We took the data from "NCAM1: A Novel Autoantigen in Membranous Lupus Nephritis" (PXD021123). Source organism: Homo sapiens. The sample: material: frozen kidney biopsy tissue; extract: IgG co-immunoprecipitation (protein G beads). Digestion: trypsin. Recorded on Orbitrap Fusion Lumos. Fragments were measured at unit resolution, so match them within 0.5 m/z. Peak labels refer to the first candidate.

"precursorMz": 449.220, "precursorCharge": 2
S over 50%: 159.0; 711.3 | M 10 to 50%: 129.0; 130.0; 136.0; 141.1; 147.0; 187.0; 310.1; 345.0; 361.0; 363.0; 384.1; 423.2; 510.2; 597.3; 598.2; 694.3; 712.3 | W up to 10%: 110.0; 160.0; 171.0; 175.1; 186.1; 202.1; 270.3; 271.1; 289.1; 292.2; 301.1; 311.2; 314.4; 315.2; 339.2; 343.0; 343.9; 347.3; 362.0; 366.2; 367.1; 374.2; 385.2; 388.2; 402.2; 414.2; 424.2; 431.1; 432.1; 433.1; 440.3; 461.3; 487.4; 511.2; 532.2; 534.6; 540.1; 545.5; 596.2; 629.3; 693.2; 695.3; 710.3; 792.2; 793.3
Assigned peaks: y1-H2O = 129.0; Imm-Y = 136.0; y1 = 147.0; a2 = 159.0; b2 = 187.0; y2-H2O = 292.2; b3 = 301.1; y2 = 310.1; b4 = 388.2; y3 = 423.2; y3 13C = 424.2; precursor-H2O 2+ = 440.3; y4 = 510.2; y5 = 597.3; y5 13C = 598.2; y6-H2O = 693.2; y6-NH3 = 694.3; y6-NH3 13C = 695.3; y6 = 711.3; y6 13C = 712.3
Match: DANSSIYK (99%)
Bonds covered: 6 of 7
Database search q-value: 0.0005
Organism: Homo sapiens
Precursor neutral mass: 896.425 Da
Order taken from the database: D1-A2